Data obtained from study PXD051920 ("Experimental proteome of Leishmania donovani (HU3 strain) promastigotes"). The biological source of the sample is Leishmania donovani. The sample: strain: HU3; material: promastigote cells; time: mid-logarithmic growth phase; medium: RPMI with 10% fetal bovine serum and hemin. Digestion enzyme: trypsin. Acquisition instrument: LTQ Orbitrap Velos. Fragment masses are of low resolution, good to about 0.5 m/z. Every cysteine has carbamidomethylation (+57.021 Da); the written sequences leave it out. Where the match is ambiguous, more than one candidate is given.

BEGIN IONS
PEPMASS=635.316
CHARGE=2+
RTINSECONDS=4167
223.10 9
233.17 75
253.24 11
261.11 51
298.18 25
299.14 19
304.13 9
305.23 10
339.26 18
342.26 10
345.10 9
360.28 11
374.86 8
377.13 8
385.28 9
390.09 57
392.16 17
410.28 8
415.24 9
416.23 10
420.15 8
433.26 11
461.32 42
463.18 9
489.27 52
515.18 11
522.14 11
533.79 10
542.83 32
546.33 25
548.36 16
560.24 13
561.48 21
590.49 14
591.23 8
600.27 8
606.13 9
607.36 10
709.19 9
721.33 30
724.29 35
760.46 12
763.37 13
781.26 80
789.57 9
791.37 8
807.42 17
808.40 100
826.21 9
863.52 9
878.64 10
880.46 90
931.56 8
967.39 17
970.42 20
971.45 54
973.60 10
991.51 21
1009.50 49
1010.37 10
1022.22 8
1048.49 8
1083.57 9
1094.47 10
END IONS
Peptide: FIEVGTCASTGK (secure, 99%)
PTMs: only the fixed ones; Formula: C54H88N14O19S; Calculated mass: 1268.6071 Da; Precursor neutral mass: 1268.617 Da; Stretches of unproven order: F1-I2, T6-C7, T10-K12
Peak labels: {"305.23": "y3", "392.16": "y4", "463.18": "y5", "724.29": "y7", "781.26": "y8", "880.46": "y9", "1009.50": "y10", "261.11": "b2", "390.09": "b3", "489.27": "b4", "546.33": "b5", "807.42": "b7", "763.37": "y8-H2O", "1048.49": "b10-H2O", "233.17": "a2", "461.32": "a4", "1010.37": "y10 M+1"}